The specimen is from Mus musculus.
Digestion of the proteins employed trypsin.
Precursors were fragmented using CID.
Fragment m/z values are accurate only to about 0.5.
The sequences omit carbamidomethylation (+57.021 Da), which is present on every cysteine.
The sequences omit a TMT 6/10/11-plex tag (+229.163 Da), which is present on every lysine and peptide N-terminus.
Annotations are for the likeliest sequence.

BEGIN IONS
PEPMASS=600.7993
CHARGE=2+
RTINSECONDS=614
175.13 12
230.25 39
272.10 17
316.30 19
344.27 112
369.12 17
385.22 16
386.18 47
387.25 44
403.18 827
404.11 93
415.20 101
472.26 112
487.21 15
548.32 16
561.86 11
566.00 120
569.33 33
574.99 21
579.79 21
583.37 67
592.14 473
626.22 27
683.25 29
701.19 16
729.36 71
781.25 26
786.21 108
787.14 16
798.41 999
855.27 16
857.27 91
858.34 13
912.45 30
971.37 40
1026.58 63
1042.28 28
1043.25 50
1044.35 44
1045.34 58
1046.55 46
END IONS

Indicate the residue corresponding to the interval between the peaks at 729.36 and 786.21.
Subtraction gives 56.85, which matches the residue mass of glycine (G) (57.02).

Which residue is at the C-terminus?
Arginine, i.e. R.

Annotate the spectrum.
y1 = 175.13; b1 = 344.27; y4-H2O = 385.22; y4-NH3 = 386.18; y4 = 403.18; y4 M+1 = 404.11; b2 = 415.20; b3 = 472.26; b4 = 569.33; p-H2O++ = 592.14; b5 = 626.22; b6 = 683.25; y8 = 729.36; b7-NH3 = 781.25; y9 = 786.21; y9 M+1 = 787.14; b7 = 798.41; y10 = 857.27; y10 M+1 = 858.34; b9 = 912.45; b10 = 1026.58

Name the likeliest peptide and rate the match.
NAGPGGDGGNR - 99%

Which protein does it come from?
Mitochondrial inner membrane m-AAA protease component AFG3L1 (Afg3l1, Q920A7), residues 104 to 114.

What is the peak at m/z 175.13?
The ion y1 gives the peak at m/z 175.13; it corresponds to the last residue (R), charge 1+.

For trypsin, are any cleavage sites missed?
No, none.